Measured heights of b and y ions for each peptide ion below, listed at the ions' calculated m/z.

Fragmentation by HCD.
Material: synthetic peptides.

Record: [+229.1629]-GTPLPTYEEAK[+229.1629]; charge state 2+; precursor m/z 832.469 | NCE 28
#1 287.1917/16.0 b1
#2 376.2757/27.0 y1
#3 388.2393/100.0 b2
#4 447.3128/36.0 y2
#5 485.2921/3.0 b3
#6 533.7845/22.0 y7^2
#7 576.3555/19.0 y3
#8 590.3266/3.0 y8^2
#9 598.3762/78.0 b4
#10 638.8530/7.0 y9^2
#11 689.3768/7.0 y10^2
#12 705.3980/14.0 y4
#13 796.4766/6.0 b6
#14 868.4614/11.0 y5
#15 959.5400/6.0 b7
#16 969.5090/3.0 y6
#17 1066.5618/67.0 y7
#18 1088.5825/9.0 b8
#19 1179.6459/5.0 y8
#20 1217.6251/9.0 b9
#21 1276.6986/35.0 y9
#22 1288.6622/5.0 b10

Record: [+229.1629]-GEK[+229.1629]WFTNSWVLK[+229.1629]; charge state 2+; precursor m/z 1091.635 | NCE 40
#1 287.1917/13.7 b1
#2 376.2757/100.0 y1
#3 416.2343/23.2 b2
#4 489.3598/70.5 y2
#5 588.4282/25.3 y3
#6 604.3474/10.5 b6^2
#7 661.3689/27.4 b7^2
#8 704.8849/27.4 b8^2
#9 705.3926/13.7 y9^2
#10 773.4922/48.4 b3
#11 774.5075/21.1 y4
#12 797.9246/6.3 b9^2
#13 861.5396/17.9 y5
#14 959.5715/37.9 b4
#15 975.5825/14.7 y6
#16 1076.6301/11.6 y7
#17 1106.6399/30.5 b5
#18 1207.6876/14.7 b6
#19 1223.6986/13.7 y8
#20 1321.7305/32.6 b7
#21 1409.7778/16.8 y9
#22 1693.9103/8.4 b10

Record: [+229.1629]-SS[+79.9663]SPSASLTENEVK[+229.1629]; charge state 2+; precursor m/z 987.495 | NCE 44
#1 317.2022/55.0 b1
#2 376.2757/100.0 y1
#3 475.3441/43.0 y2
#4 484.2006/4.0 b2
#5 604.3867/13.0 y3
#6 718.4297/21.0 y4
#7 847.4723/7.0 y5
#8 948.5200/6.0 y6
#9 1061.6040/3.0 y7
#10 1148.6360/3.0 y8

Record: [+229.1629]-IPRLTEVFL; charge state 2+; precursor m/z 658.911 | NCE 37
#1 132.1019/8.0 y1
#2 279.1703/44.0 y2
#3 343.2543/60.0 b1
#4 355.2498/2.0 b4^2
#5 405.7736/5.0 b5^2
#6 470.2949/100.0 b6^2
#7 519.8291/40.0 b7^2
#8 593.3633/40.0 b8^2
#9 596.4081/2.0 b3
#10 939.5825/16.0 b6
#11 974.5670/34.0 y8
#12 1038.6509/10.0 b7
#13 1185.7194/2.0 b8

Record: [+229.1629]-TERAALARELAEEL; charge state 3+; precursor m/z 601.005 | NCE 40
#1 132.1019/100.0 y1
#2 261.1445/6.7 y2
#3 308.6844/90.0 b3^2
#4 331.2179/26.7 b1
#5 344.2030/6.7 b4^2
#6 379.7216/6.7 b5^2
#7 436.2636/23.3 b6^2
#8 460.2605/50.0 b2
#9 471.7821/30.0 b7^2
#10 549.8327/6.7 b8^2
#11 614.3540/26.7 b9^2
#12 670.8960/16.7 b10^2
#13 671.3779/40.0 y12^2
#14 706.4146/13.3 b11^2
#15 770.9359/43.3 b12^2
#16 835.4572/10.0 b13^2
#17 930.4891/20.0 y8
#18 1043.5731/26.7 y9
#19 1114.6102/20.0 y10
#20 1185.6473/23.3 y11

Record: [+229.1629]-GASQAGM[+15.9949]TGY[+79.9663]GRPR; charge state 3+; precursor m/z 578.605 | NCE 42
#1 175.1190/51.0 y1
#2 243.1508/20.0 y4^2
#3 272.1717/44.0 y2
#4 358.2288/41.0 b2
#5 393.1763/28.0 y6^2
#6 443.7002/38.0 y7^2
#7 445.2608/54.0 b3
#8 573.3194/100.0 b4
#9 644.3565/23.0 b5
#10 701.3780/61.0 b6
#11 728.3240/18.0 y5
#12 785.3454/37.0 y6
#13 886.3931/22.0 y7

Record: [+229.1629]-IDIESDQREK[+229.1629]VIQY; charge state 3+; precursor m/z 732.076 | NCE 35
#1 182.0812/3.0 y1
#2 310.1397/3.0 y2
#3 343.2543/12.0 b1
#4 458.2812/38.0 b2
#5 571.3653/11.0 b3
#6 582.8505/2.0 y7^2
#7 593.8169/2.0 b8^2
#8 646.8798/100.0 y8^2
#9 700.4079/17.0 b4
#10 704.3933/1.0 y9^2
#11 747.9093/6.0 y10^2
#12 787.4399/6.0 b5
#13 812.4306/2.0 y11^2
#14 836.9672/1.0 b10^2
#15 868.9727/10.0 y12^2
#16 879.5501/2.0 y5
#17 886.5013/2.0 b11^2
#18 902.4669/48.0 b6
#19 926.4861/6.0 y13^2
#20 943.0434/1.0 b12^2
#21 1008.5927/2.0 y6
#22 1030.5254/1.0 b7